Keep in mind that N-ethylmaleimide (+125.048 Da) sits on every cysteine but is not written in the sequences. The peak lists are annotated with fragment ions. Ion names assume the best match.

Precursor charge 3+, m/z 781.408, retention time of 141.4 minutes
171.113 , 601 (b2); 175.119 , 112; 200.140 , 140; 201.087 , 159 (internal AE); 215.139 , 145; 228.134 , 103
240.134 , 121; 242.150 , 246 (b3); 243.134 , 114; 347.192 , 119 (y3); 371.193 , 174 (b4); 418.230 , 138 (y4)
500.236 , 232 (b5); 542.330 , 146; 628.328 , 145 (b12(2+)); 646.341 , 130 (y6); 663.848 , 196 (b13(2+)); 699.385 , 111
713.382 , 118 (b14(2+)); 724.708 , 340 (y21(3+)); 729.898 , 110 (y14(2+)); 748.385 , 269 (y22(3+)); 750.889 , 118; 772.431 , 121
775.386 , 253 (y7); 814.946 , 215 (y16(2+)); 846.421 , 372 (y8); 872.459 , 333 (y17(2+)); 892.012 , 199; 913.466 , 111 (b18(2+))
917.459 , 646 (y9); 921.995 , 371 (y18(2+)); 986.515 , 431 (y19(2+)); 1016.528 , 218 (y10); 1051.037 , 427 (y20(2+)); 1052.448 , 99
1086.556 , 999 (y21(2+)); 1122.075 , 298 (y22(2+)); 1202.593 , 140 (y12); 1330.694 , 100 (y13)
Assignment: VAAEEVDAVKKDAVAAEEVAAEK
Estimated confidence: 99%
Close rivals: none found
Modifications: none
Chemical formula: C100H168N26O38
Intensity explained: 84%
Backbone bonds with an ion: 19 of 22
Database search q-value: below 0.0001
From protein: Anon1A4 (Df31, O16043)
Residues: 17-39
Order not fixed by the main ion series: A8-V9, A21-K23

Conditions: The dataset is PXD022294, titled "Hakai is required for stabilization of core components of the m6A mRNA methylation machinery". The sample comes from Drosophila melanogaster. The protein sample was treated with trypsin for digestion. Spectra were recorded on Q Exactive Plus using HCD fragmentation.